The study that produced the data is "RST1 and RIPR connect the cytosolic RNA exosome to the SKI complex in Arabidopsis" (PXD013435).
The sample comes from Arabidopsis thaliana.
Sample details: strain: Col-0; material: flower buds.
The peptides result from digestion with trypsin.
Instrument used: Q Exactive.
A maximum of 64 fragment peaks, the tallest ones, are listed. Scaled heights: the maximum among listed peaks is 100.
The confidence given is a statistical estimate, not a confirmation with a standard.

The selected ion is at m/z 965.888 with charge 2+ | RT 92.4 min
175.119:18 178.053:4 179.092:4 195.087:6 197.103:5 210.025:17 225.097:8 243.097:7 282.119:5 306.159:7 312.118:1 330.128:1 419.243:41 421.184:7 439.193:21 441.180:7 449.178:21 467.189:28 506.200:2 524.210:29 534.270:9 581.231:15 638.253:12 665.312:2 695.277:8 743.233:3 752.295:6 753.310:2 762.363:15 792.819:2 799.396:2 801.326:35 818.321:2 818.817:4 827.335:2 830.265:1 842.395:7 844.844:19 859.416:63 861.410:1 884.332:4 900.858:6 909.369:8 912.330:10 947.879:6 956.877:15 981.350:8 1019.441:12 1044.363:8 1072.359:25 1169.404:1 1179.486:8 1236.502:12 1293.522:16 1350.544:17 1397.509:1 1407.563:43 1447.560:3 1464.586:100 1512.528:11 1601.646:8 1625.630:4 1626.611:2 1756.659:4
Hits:
* (ac)-AESHGGGGGC(cam)C(cam)PPMDLMR - 99%
Molecular formula: C75H119N25O27S4
Order not fixed by the main ion series: none
Labelled peaks: y1 at 175.119 | int HG at 195.087 | int SH-CO at 197.103 | int SH at 225.097 | b2 at 243.097 | int SHG at 282.119 | y2 at 306.159 | b3-H2O at 312.118 | b3 at 330.128 | y3 at 419.243 | a4 at 439.193 | int PPMD at 441.180 | b4-H2O at 449.178 | b4 at 467.189 | b5-H2O at 506.200 | b5 at 524.210 | y4 at 534.270 | b6 at 581.231 | b7 at 638.253 | y5 at 665.312 | b8 at 695.277 | b9 at 752.295 | y6 at 762.363 | y15-NH3++ at 792.819 | y15++ at 801.326 | y7-NH3 at 842.395 | y16++ at 844.844 | y7 at 859.416 | a10 at 884.332 | y17-NH3++ at 900.858 | y17++ at 909.369 | b10 at 912.330 | precursor-H2O++ at 956.877 | y8 at 1019.441 | a11 at 1044.363 | b11 at 1072.359 | b12 at 1169.404 | y9 at 1179.486 | y10 at 1236.502 | y11 at 1293.522 | y12 at 1350.544 | b14 at 1397.509 | y13 at 1407.563 | y14-NH3 at 1447.560 | y14 at 1464.586 | b15 at 1512.528 | y15 at 1601.646 | b16 at 1625.630 | b17 at 1756.659